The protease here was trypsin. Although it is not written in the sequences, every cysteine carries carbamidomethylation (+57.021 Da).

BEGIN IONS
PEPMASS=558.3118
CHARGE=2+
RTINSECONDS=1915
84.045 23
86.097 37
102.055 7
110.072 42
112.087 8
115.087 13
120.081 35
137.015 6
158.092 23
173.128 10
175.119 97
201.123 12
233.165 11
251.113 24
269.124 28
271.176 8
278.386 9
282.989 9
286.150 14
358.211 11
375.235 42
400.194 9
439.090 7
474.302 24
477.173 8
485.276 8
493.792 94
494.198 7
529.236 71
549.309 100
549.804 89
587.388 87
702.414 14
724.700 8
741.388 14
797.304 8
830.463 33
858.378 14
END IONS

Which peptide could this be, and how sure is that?
ERQDLVSLR (99%)

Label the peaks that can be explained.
{"549.309": "prec-H2O 2+", "175.119": "y1", "493.792": "y8 2+", "549.804": "prec-NH3 2+", "587.388": "y5", "529.236": "b4", "375.235": "y3", "86.097": "immonium L/I", "269.124": "b2-NH3", "474.302": "y4", "84.045": "immonium E-H2O", "158.092": "y1-NH3", "286.150": "b2", "741.388": "b6", "702.414": "y6", "201.123": "int SL", "358.211": "y3-NH3", "173.128": "int SL-CO", "400.194": "int RQD", "112.087": "immonium R-NH3", "485.276": "y8-NH3 2+", "271.176": "y2-NH3", "102.055": "a1"}

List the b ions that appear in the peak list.
b2, b4 and b6.

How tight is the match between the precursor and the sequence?
Taking 558.3120 as the calculated m/z, the error equals -0.4 ppm.